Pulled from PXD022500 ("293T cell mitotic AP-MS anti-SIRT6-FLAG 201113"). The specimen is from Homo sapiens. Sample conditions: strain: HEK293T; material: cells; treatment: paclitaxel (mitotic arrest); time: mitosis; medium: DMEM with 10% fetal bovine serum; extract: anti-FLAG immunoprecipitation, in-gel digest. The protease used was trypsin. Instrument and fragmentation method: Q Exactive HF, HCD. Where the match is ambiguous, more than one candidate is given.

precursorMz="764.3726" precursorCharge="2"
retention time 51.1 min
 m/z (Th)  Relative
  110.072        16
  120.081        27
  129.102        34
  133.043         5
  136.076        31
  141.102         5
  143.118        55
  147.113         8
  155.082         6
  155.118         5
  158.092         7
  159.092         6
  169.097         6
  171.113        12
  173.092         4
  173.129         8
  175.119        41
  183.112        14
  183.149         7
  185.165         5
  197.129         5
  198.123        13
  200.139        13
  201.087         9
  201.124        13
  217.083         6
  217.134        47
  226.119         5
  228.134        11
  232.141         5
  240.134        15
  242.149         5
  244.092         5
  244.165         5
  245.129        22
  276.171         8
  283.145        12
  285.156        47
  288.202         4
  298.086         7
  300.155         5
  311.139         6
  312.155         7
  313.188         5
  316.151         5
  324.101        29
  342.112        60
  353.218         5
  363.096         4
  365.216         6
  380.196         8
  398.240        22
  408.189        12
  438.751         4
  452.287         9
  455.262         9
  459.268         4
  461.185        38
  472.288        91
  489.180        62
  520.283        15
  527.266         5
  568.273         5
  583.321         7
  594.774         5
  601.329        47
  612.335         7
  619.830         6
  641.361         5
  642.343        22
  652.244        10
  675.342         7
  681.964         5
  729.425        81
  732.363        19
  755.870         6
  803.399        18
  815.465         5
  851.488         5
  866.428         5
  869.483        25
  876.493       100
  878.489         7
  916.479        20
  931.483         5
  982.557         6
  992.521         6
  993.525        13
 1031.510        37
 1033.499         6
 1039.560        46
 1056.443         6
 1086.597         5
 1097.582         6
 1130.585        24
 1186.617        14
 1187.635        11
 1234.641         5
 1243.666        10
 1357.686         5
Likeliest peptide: C[+39.9949]TPFYFKEPSLR (0.75)
Observed mass: 1526.731 Da
Ion assignments: imm. F 120.081 | imm. Y 136.076 | y1-NH3+ 158.092 | internal SL-CO 173.129 | y1+ 175.119 | internal SL-H2O 183.112 | internal SL 201.124 | internal PF-CO 217.134 | internal PF 245.129 | internal FK 276.171 | internal FY-CO 283.145 | y2+ 288.202 | internal FY 311.139 | b3-H2O+ 324.101 | b3+ 342.112 | y6++ 365.216 | internal PFY 408.189 | y7++ 438.751 | y4-NH3+ 455.262 | a4+ 461.185 | y4+ 472.288 | b4+ 489.180 | y8++ 520.283 | internal YFKE 568.273 | y5-H2O+ 583.321 | y5+ 601.329 | y10++ 642.343 | b5+ 652.244 | y6+ 729.425 | y7+ 876.493 | y8+ 1039.560 | b8+ 1056.443 | y9+ 1186.617